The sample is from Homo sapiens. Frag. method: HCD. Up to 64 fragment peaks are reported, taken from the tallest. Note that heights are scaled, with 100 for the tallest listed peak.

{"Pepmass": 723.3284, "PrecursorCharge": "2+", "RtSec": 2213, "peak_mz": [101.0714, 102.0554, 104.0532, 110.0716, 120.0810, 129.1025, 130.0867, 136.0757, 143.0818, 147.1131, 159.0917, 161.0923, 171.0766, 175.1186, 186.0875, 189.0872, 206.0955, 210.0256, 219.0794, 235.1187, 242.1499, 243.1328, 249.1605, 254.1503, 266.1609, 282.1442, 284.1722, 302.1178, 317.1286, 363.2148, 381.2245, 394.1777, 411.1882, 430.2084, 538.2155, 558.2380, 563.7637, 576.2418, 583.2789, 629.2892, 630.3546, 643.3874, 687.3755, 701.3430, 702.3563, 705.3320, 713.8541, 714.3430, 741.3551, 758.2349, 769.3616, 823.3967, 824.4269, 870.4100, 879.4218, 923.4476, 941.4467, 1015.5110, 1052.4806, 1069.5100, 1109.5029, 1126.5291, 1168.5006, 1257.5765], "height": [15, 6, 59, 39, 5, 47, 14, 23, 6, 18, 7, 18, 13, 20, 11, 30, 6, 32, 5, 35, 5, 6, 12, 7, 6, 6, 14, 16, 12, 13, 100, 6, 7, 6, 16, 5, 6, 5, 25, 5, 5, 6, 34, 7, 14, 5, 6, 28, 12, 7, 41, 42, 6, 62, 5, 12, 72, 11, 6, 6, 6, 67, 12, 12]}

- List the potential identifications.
  TSMGQATWSDPHK (very high)

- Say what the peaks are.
  101.0714 = Imm-Q; 104.0532 = Imm-M; 110.0716 = Imm-H; 129.1025 = y1-H2O; 130.0867 = y1-NH3; 147.1131 = y1; 159.0917 = Imm-W; 161.0923 = a2; 171.0766 = b2-H2O; 186.0875 = int. GQ; 189.0872 = b2; 219.0794 = int. SM; 235.1187 = int. PH; 266.1609 = y2-H2O; 284.1722 = y2; 302.1178 = b3-H2O; 317.1286 = int. MGQ; 363.2148 = y3-H2O; 381.2245 = y3; 558.2380 = b6-H2O; 563.7637 = y10^2; 576.2418 = b6; 583.2789 = y5; 629.2892 = y11^2; 769.3616 = y6; 870.4100 = y7; 923.4476 = y8-H2O; 941.4467 = y8; 1052.4806 = y9-NH3; 1069.5100 = y9; 1109.5029 = y10-NH3; 1126.5291 = y10; 1257.5765 = y11

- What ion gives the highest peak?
  That peak, m/z 381.2245, is y3: the last 3 residues (PHK), charge 1+.

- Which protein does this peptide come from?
  L-xylulose reductase (DCXR, Q7Z4W1), residues 184 to 196.

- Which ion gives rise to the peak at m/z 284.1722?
  The peak at m/z 284.1722 is the ion y2, which here means the last 2 residues (HK), charge 1+.

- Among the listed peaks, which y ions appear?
  y1, y2, y3, y5, y6, y7, y8, y9, y10 and y11.